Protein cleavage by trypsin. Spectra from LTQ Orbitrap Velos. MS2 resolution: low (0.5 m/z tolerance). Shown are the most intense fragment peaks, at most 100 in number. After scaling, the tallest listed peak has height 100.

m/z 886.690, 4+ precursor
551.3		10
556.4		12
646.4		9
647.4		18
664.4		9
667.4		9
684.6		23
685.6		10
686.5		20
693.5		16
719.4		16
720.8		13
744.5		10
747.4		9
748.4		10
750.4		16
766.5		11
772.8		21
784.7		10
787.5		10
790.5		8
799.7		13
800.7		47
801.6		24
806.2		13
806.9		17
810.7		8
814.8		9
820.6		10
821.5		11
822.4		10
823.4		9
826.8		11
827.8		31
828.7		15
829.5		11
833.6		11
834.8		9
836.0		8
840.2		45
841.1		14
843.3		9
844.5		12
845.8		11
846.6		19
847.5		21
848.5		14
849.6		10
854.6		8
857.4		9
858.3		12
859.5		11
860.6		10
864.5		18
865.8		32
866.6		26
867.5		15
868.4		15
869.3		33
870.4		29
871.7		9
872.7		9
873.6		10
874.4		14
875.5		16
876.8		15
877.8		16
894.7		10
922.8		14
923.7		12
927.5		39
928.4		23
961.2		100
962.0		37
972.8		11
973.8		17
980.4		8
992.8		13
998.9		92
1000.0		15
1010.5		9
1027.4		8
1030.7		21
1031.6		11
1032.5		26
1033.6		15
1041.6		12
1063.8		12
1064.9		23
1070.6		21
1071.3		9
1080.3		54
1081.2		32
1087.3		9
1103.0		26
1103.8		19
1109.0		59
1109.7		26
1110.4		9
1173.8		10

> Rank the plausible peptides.
#1 GYDNTLTVYTTRPDTFMGATYLAVAAGHPLAQK, probability 0.99

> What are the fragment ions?
y27³⁺ (961.2), y28³⁺ (998.9), y31³⁺ (1109.0), y21²⁺ (1080.3), y24³⁺ (840.2), y26³⁺ (927.5), b8 (864.5), y7 (750.4), y6 or b12²⁺ (693.5), y5 (556.4), y8 (821.5), b5 (551.3), y16²⁺ (784.7), b6 (664.4), b9 (1027.4)

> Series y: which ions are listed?
y5, y7, y8, y16, y21, y24, y26, y27, y28 and y31.

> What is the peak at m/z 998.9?
m/z 998.9 corresponds to y28³⁺, i.e. the last 28 residues (LTVYTTRPDTFMGATYLAVAAGHPLAQK), charge 3+.

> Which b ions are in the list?
b5, b6, b8 and b9.